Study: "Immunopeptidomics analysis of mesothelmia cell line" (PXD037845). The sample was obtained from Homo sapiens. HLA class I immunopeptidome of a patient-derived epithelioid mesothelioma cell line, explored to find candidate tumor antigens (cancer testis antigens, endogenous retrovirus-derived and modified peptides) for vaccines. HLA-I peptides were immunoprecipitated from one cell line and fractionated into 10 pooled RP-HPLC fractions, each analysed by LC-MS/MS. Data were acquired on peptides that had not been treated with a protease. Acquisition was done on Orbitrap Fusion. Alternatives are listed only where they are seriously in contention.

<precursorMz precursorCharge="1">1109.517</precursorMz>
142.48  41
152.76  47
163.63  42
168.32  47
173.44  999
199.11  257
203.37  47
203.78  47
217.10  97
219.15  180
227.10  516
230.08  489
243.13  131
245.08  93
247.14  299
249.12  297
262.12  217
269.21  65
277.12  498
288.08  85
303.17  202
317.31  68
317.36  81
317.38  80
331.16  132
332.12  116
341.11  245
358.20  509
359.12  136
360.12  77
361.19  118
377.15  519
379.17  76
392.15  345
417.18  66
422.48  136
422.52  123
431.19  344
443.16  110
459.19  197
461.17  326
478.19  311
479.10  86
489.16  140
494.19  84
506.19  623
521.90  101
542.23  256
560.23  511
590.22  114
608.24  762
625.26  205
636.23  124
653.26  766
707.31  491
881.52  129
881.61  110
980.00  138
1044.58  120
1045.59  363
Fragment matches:
mz,ion
243.13,y2-H2O
249.12,a2
277.12,b2
341.11,int(EDN-H2O)
358.20,y3
359.12,int(EDN)
361.19,int(NFV)
377.15,int(DNF)
392.15,b3
478.19,a4
489.16,b4-NH3
506.19,b4
625.26,a5
636.23,b5-NH3
653.26,b5
Putative peptide: FEDNFVPEI
Estimated confidence: 99%
Formula: C52H72N10O17 | Share of listed intensity explained: 36% | Bond coverage: 5 of 8 | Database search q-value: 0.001 | Observed mass: 1108.510 Da